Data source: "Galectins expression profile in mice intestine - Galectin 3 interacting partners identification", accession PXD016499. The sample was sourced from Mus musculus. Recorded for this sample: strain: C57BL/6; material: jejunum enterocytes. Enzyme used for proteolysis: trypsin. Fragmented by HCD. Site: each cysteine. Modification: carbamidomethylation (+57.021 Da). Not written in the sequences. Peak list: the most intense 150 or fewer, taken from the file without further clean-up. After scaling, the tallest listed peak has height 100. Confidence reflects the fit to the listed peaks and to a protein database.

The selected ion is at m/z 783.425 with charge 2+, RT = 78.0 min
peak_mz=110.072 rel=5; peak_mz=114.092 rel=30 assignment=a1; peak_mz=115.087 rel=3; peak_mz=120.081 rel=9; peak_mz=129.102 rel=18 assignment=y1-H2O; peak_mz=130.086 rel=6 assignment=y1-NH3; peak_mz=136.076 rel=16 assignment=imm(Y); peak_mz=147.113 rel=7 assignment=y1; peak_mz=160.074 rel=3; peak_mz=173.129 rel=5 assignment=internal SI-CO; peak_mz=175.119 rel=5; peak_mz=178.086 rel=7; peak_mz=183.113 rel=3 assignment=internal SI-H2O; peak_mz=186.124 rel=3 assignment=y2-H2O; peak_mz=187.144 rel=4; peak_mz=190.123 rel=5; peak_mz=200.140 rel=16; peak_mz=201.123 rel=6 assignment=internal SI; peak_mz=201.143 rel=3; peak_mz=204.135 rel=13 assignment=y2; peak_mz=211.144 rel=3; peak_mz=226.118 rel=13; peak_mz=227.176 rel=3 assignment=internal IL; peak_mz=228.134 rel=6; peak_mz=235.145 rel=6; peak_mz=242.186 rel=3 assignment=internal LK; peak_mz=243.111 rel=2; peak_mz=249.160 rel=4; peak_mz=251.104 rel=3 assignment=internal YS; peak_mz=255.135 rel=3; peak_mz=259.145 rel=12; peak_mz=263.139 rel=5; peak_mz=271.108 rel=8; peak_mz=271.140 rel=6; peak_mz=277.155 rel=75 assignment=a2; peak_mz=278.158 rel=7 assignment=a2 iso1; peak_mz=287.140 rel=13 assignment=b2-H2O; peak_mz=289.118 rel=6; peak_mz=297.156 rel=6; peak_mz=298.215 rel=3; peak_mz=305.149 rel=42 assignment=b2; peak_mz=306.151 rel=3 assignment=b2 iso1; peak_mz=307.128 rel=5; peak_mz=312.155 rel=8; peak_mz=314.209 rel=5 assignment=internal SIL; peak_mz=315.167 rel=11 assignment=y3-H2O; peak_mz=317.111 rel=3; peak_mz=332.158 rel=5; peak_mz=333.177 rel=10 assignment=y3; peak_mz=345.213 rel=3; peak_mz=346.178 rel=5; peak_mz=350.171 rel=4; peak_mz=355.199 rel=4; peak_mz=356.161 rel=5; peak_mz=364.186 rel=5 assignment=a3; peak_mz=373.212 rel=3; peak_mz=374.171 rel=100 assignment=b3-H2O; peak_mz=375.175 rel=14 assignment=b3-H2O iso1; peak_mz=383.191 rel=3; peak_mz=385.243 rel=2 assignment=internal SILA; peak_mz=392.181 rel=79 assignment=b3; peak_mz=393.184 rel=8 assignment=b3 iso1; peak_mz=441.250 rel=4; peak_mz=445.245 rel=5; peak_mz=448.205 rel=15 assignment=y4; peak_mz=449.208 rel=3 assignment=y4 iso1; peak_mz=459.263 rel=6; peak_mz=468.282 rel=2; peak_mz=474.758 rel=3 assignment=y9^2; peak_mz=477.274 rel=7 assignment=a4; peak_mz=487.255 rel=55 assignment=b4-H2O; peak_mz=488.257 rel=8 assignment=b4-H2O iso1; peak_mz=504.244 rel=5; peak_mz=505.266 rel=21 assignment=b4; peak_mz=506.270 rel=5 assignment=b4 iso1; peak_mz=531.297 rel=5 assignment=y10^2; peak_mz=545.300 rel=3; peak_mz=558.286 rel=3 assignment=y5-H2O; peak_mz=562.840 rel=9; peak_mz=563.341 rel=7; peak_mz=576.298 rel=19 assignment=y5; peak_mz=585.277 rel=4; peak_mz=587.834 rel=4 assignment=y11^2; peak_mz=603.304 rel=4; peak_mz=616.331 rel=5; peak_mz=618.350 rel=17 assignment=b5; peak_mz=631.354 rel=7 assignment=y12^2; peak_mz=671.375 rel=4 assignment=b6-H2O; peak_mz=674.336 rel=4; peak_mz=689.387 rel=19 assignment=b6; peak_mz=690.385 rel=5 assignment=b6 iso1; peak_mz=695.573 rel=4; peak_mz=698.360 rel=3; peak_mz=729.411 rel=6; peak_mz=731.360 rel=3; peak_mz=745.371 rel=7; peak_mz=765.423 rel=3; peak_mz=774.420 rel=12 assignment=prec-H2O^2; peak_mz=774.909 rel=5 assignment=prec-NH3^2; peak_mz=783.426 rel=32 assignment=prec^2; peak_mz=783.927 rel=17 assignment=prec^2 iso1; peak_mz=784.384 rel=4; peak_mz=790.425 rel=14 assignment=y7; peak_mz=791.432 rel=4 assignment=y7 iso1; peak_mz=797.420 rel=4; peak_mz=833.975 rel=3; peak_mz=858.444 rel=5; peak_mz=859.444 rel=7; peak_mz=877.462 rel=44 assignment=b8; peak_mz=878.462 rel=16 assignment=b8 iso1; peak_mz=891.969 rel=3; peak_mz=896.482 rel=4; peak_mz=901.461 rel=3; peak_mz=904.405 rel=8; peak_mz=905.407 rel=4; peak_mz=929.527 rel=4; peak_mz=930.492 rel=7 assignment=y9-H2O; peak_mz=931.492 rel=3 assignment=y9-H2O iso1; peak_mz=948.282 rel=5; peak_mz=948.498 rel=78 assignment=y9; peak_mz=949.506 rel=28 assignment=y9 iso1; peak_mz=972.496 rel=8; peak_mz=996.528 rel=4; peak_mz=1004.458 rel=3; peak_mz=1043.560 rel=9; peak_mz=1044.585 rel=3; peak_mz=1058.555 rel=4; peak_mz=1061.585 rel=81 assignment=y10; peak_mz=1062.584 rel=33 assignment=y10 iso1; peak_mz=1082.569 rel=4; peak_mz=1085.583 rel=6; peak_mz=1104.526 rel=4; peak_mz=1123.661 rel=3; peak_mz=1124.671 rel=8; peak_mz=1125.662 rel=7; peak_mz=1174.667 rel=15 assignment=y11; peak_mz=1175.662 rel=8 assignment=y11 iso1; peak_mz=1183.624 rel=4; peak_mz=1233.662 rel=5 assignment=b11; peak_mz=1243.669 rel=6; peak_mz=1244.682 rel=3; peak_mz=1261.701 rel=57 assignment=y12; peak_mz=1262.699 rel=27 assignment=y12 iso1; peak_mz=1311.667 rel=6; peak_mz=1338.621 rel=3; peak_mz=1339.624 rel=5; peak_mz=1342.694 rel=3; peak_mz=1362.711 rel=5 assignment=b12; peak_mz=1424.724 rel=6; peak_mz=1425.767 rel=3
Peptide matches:
#1 [Acetyl]-VYSILASTLKDEGK, probability 85%
PTMs: acetylation on the N-terminus | Formula: C70H116N16O24 | Cleavages seen: 12 of 13 | Protein match: WD repeat-containing protein 1 (Wdr1, O88342) | Location: 471-484 | Measured neutral mass: 1564.835 Da | Order not fixed by the main ion series: V1-Y2